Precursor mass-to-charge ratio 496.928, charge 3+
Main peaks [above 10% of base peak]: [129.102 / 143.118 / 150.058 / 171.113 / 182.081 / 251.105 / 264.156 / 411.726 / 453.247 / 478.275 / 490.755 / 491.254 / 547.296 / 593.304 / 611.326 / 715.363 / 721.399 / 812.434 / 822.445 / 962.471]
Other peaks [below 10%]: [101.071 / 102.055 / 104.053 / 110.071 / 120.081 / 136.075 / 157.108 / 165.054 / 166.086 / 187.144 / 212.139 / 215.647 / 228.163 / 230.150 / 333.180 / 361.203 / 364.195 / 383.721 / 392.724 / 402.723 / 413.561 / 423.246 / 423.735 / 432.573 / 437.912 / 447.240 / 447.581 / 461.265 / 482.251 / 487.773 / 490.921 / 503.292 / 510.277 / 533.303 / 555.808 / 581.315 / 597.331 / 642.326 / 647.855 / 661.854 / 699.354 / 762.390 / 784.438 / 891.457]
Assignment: RRVDAENRLQTM [99%]
Molecular formula: C59H105N23O20S; Theoretical neutral mass: 1487.7627 Da; Backbone bonds with an ion: 6 of 11; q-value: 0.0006; Neutral mass: 1487.762 Da; Specificity: one end was not made by the enzyme; Order taken from the database: V3-D4, A5-E6, N7-L9
Fragment annotation: [(150.058, "y1"), (251.105, "y2"), (762.390, "y6"), (962.471, "y8"), (157.108, "b2++"), (264.156, "b4++"), (364.195, "b6++"), (555.808, "b9++"), (510.277, "b4-NH3"), (581.315, "b5-NH3"), (490.755, "b8-NH3++"), (547.296, "b9-NH3++"), (611.326, "b10-NH3++"), (661.854, "b11-NH3++"), (490.921, "parent-H2O+++"), (491.254, "parent-NH3+++"), (101.071, "immonium Q"), (102.055, "immonium E"), (104.053, "immonium M")]

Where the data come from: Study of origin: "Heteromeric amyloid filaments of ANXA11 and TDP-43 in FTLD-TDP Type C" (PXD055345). The origin of the sample is Homo sapiens. Sample details: material: prefrontal cortex, sarkosyl-insoluble filament extract; clinical group: FTLD-TDP type C; extract: sarkosyl-insoluble, chymotrypsin digest; fraction: 2. Cleavage enzyme: chymotrypsin. The instrument was Q Exactive Plus, and the fragmentation method was HCD.